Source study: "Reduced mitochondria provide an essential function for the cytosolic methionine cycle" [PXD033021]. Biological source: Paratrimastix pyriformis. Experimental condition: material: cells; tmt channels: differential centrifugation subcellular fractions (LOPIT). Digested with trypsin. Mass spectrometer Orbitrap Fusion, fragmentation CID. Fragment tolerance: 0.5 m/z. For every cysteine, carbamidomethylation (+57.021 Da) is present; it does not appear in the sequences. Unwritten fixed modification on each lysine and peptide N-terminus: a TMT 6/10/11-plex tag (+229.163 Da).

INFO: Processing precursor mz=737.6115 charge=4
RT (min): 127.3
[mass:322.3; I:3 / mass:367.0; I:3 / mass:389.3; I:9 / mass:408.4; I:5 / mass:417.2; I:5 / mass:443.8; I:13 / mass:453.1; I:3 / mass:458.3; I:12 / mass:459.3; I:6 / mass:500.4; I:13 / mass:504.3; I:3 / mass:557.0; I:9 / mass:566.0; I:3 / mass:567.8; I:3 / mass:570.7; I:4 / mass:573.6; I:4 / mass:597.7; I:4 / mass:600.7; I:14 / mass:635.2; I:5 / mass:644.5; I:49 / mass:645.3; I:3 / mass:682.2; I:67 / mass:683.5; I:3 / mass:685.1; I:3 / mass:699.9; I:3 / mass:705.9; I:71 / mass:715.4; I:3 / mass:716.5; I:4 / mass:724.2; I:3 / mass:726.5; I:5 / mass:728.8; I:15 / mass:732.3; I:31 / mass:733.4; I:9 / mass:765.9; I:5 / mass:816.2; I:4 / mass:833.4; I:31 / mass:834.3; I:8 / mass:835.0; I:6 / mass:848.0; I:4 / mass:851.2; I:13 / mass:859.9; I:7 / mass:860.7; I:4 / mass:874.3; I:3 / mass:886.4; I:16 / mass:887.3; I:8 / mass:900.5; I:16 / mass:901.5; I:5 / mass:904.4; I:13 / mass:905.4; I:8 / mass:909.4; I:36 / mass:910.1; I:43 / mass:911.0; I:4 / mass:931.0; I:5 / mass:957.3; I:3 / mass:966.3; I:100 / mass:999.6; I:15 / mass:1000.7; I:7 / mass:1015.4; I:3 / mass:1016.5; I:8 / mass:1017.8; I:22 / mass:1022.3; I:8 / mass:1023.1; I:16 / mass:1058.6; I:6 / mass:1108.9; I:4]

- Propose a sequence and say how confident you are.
  DLSDTINACHCDSVIIATPMDLTR
P(correct): 0.99

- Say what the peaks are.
  y3 at 389.3, y4 at 504.3, y6 at 732.3, y7 at 833.4, y8 at 904.4, y13++ at 716.5, b2 at 458.3, b13++ at 859.9, b14++ at 909.4, b15++ at 966.3, y8-H2O at 886.4, y9-H2O at 999.6, b14-H2O++ at 900.5, y6 M+1 at 733.4, y7 M+1 at 834.3, y8-H2O M+1 at 887.3, y8 M+1 at 905.4, y9-H2O M+1 at 1000.7

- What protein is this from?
  Cobalamin synthesis protein P47K (PAPYR_6463, A0ABQ8UME8), residues 944 to 967.

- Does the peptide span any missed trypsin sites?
  Zero missed sites.